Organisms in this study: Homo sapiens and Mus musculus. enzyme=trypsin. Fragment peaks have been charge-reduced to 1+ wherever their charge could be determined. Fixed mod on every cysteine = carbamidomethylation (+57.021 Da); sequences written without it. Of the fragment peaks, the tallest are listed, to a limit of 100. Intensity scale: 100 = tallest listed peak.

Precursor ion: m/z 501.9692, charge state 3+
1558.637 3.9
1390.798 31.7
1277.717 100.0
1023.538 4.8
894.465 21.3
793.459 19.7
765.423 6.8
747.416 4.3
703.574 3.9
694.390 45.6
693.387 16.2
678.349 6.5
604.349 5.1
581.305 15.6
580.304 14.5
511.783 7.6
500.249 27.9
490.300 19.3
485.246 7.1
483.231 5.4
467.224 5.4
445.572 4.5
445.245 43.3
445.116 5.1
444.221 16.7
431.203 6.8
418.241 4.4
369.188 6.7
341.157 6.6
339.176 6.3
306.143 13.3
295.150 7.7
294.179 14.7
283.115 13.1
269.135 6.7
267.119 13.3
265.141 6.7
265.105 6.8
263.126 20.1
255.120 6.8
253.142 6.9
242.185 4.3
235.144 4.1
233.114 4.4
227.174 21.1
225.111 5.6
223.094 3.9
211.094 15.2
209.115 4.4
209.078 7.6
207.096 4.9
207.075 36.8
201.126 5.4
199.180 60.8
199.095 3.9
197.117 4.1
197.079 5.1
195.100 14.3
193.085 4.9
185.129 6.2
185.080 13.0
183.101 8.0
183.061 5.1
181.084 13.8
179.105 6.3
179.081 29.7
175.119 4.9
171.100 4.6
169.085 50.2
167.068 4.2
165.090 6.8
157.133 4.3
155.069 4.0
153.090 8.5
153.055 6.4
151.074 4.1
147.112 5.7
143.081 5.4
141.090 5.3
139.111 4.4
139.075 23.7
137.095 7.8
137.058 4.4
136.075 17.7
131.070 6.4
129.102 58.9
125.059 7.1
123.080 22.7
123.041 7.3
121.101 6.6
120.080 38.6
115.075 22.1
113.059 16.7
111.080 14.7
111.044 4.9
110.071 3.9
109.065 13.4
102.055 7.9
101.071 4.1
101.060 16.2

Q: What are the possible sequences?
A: LLAALKEFQPVFK [firm, 99%]

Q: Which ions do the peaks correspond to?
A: y1 = 147.112, y2 = 294.179, y4 = 490.300, y6 = 765.423, y7 = 894.465, y8(2+) = 511.783, y11 = 1277.717, y12 = 1390.798, b2 = 227.174, y1-H2O = 129.102, a2 = 199.180, immonium Q = 101.071, immonium E = 102.055, immonium F = 120.080

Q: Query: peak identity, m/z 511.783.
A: Assignment for m/z 511.783: y8(2+), i.e. the last 8 residues (KEFQPVFK), charge 2+.

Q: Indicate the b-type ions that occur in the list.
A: b2.

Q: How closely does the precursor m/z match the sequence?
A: theoretical_mz=501.9693; error=-0.2 ppm.